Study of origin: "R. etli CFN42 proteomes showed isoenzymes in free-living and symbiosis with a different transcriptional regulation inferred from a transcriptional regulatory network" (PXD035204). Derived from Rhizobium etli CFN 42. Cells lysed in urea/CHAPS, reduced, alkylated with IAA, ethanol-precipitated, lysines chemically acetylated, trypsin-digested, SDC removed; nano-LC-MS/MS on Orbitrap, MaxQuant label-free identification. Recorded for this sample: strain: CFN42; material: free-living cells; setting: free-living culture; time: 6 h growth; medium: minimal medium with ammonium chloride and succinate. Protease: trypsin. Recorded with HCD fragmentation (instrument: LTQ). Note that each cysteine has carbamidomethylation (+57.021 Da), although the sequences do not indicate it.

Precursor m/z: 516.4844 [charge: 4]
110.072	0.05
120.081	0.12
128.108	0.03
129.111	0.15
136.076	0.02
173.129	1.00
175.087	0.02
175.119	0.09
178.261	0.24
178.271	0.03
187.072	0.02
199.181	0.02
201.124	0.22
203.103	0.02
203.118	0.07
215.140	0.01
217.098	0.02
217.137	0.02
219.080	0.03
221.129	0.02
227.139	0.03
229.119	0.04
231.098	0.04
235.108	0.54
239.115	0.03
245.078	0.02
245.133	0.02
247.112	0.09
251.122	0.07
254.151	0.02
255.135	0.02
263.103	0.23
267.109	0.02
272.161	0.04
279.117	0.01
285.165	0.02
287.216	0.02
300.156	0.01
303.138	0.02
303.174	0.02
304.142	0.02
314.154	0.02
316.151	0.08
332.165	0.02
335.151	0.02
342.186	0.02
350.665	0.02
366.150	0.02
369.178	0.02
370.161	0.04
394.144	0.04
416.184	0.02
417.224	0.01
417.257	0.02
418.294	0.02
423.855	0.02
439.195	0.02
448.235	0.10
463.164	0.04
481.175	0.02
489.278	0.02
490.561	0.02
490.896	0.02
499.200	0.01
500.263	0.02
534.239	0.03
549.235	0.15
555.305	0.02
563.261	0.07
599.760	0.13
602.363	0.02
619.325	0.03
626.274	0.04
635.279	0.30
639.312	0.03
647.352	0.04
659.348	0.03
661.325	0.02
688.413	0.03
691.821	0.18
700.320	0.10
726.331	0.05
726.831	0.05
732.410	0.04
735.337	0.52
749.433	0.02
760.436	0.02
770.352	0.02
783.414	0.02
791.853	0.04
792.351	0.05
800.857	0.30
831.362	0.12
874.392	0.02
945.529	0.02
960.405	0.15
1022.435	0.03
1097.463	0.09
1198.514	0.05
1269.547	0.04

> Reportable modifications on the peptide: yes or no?
The answer is no.

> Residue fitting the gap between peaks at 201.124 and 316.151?
The gap comes to 115.027. The residue that fits is aspartate (D), residue mass 115.027.

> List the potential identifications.
* SLDFMSIATHEMHDLCR - 0.99

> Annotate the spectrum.
110.072 H immonium | 120.081 F immonium | 173.129 a2 | 175.119 y1 | 201.124 b2 | 219.080 internal MS | 229.119 internal LD | 235.108 internal DF-CO | 239.115 internal TH | 251.122 internal FM-CO | 254.151 internal SIA-H2O | 263.103 internal DF | 267.109 internal HE | 272.161 internal SIA | 279.117 internal FM | 314.154 internal MSI-H2O | 316.151 b3 | 332.165 internal MSI | 335.151 y2 | 350.665 y5(2+) | 366.150 internal FMS | 394.144 internal DFM | 416.184 y6(2+) | 423.855 y10(3+) | 439.195 internal ATHE | 448.235 y3 | 481.175 internal DFMS | 490.561 y12(3+) | 490.896 y12(3+) isotope | 499.200 internal THEM | 534.239 y13(3+) | 549.235 y8(2+) | 563.261 y4 | 599.760 y9(2+) | 626.274 y10-H2O(2+) | 635.279 y10(2+) | 691.821 y11(2+) | 700.320 y5 | 726.331 y12-H2O(2+) | 726.831 y12-H2O(2+) isotope | 735.337 y12(2+) | 791.853 y13-H2O(2+) | 792.351 y13-NH3(2+) | 800.857 y13(2+) | 831.362 y6 | 874.392 y14(2+) | 960.405 y7 | 1097.463 y8 | 1198.514 y9 | 1269.547 y10

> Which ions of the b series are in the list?
b2 and b3.

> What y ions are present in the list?
y1, y2, y3, y4, y5, y6, y7, y8, y9, y10, y11, y12, y13 and y14.